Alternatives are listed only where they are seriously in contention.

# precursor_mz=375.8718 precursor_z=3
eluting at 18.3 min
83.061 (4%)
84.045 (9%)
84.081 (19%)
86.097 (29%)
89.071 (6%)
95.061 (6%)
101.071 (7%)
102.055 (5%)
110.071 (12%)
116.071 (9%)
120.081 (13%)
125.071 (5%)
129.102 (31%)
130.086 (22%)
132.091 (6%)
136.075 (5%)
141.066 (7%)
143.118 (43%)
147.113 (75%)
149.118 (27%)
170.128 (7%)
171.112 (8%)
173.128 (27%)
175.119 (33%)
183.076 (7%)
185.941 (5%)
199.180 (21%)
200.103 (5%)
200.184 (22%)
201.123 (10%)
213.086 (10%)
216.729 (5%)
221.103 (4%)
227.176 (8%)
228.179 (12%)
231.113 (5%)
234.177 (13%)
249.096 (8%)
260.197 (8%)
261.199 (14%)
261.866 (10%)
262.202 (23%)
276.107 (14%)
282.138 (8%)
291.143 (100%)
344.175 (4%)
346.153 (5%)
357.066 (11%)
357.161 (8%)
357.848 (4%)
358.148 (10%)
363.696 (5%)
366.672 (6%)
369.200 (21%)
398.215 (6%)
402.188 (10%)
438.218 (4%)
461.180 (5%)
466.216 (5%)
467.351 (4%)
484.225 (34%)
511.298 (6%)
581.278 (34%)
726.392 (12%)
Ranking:
1) AQTVSQINHK [firm, 98%]
Theoretical neutral mass: 1124.5938 Da
Matched intensity: 27%
Cleavages seen: 5 of 9
Source protein: Golgi-associated PDZ and coiled-coil motif-containing protein (Gopc, Q8BH60)
Protein's organism: Mus musculus
Precursor neutral mass: 1124.594 Da
Annotation: 147.113 = y1, 129.102 = y1-H2O, 86.097 = Imm-L/I, 130.086 = y1-NH3, 84.081 = Imm-K-NH3, 726.392 = y6, 110.071 = Imm-H, 84.045 = Imm-Q-NH3, 101.071 = Imm-Q, 183.076 = b2-NH3, 398.215 = y3, 511.298 = y4, 200.103 = b2, 363.696 = y6^2

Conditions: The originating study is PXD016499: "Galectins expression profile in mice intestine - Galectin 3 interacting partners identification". The sample material stems from Mus musculus. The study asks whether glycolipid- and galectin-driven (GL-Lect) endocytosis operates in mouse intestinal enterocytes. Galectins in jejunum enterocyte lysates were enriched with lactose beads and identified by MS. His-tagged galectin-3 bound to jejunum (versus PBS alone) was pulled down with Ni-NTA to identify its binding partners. The sample: strain: C57BL/6; material: jejunum enterocytes. Proteins were digested with trypsin. The experiment used HCD for fragmentation.